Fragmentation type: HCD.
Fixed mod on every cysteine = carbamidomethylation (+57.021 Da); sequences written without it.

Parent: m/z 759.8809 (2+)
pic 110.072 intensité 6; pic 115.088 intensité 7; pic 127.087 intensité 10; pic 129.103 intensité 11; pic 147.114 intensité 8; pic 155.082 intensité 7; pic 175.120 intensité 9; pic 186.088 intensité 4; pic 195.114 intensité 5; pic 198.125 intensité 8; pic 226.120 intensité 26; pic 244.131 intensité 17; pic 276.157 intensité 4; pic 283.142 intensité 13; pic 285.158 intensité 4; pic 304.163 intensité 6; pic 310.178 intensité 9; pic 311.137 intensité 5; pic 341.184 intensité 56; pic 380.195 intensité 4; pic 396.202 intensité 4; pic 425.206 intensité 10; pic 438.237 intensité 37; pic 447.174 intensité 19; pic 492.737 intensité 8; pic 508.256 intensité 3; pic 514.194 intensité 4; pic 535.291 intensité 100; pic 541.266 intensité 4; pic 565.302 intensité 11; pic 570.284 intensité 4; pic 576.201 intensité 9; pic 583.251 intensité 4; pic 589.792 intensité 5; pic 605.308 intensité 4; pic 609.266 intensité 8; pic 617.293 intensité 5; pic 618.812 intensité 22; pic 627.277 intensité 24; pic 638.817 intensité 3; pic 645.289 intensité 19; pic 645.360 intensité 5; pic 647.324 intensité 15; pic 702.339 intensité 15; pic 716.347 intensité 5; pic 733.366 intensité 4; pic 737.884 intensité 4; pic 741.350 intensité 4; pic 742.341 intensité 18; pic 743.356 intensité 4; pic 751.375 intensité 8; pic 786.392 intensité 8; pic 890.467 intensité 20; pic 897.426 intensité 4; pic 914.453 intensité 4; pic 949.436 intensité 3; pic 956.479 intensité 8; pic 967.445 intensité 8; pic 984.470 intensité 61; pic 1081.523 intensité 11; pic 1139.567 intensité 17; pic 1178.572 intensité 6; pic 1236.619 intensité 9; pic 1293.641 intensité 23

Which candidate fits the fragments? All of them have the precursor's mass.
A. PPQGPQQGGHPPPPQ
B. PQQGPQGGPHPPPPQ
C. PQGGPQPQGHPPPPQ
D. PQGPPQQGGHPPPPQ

The answer is D. The b and y ions that match come to 18 for A, 14 for B, 16 for C and 23 for D.

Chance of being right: 99%
Matched peaks: y(2) (244.131); y(3) (341.184); y(4) (438.237); y(5) (535.291); y(8) (786.392); y(9) (914.453); y(11) (1139.567); y(11)++ (570.284); y(12) (1236.619); y(12)++ (618.812); y(13) (1293.641); y(13)++ (647.324); b(2) (226.120); b(3) (283.142); b(4) (380.195); b(6) (605.308); b(7) (733.366); b(10) (984.470); b(10)++ (492.737); b(11) (1081.523); b(11)++ (541.266); b(12) (1178.572); b(12)++ (589.792); y(9)-NH3 (897.426); y(13)-NH3++ (638.817); b(7)-NH3 (716.347); b(10)-NH3 (967.445); a(2) (198.125); a(10) (956.479); internal GP-CO (127.087); internal GP (155.082); internal QG (186.088); internal PP (195.114); internal PPQQG (508.256); imm H (110.072)